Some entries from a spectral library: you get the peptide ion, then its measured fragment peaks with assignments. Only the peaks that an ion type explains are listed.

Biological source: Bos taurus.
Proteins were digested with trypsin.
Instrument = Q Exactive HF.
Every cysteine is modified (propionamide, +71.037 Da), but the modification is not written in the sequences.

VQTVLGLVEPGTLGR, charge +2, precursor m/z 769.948
173.128	12	TV-CO internal
201.124	21	TV internal
211.108	13	b2-NH3
228.134	67	b2
311.169	52	b3-H2O
329.183	30	b3
410.241	24	b4-H2O
600.344	68	y6
729.388	37	y7
828.462	53	y8
941.548	16	y9
998.555	100	y10
1111.644	59	y11
1210.723	18	y12
1311.770	38	y13
Certainty: 0.99

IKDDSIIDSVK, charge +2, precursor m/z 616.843
86.097	33	imm. L/I
129.102	100	y1-H2O
130.087	5	y1-NH3
147.114	16	y1
201.124	19	SI internal
229.118	10	ID internal
242.187	6	b2
246.183	14	y2
333.214	9	y3
357.215	8	b3
448.242	7	y4
560.300	34	y10++
561.319	6	y5
761.441	10	y7
876.469	7	y8
991.500	45	y9
Certainty: 0.99

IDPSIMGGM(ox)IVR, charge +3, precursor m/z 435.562
104.053	100	imm. M
157.097	17	PS-CO internal
167.081	35	PS-H2O internal
175.119	36	y1
185.091	48	PS internal
201.124	39	a2
229.119	47	b2
264.169	12	y5-CH4SO++
267.659	12	y4++
274.187	34	y2
282.108	19	DPS-H2O internal
296.165	18	y5++
298.176	22	a3
300.120	14	DPS internal
387.271	59	y3
395.192	32	b4-H2O
413.202	11	b4
508.277	20	b5-H2O
526.285	16	b5
534.306	14	y4
543.258	10	PSIMGG internal
584.351	96	y6-CH4SO
591.333	9	y5
648.349	74	y6
779.390	22	y7
828.471	10	y8-CH4SO
Certainty: 0.99

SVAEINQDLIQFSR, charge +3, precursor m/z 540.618
120.081	9	imm. F
158.092	3	y1-NH3
159.113	100	a2
173.092	6	AE-CO internal
175.119	14	y1
187.108	41	b2
201.087	22	AE internal
201.122	3	DL-CO internal
228.135	6	IN internal
229.118	3	DL internal
240.133	3	b3-H2O
242.149	5	IQ internal
243.109	11	NQ internal
244.093	5	QD internal
245.124	4	y2-NH3
258.146	11	b3
260.137	10	y4-H2O++
262.152	11	y2
269.143	3	y4++
314.171	9	AEI internal
325.684	3	y5++
339.165	2	EIN-H2O internal
356.191	3	INQ internal
357.175	3	EIN internal
358.135	13	NQD internal
359.190	3	a4
369.177	5	b4-H2O
387.187	22	b4
392.192	4	y3-NH3
409.219	39	y3
428.213	4	AEIN internal
471.218	10	INQD internal
482.259	7	b5-H2O
494.761	3	y8-H2O++
500.274	8	b5
519.267	11	y4-H2O
520.252	16	y4-NH3
537.277	96	y4
650.361	62	y5
763.444	26	y6
840.375	4	b8-NH3
857.391	13	b8
878.471	24	y7
952.471	2	b9-H2O
1006.533	8	y8
1103.553	3	y9-NH3
1120.567	7	y9
Certainty: 0.99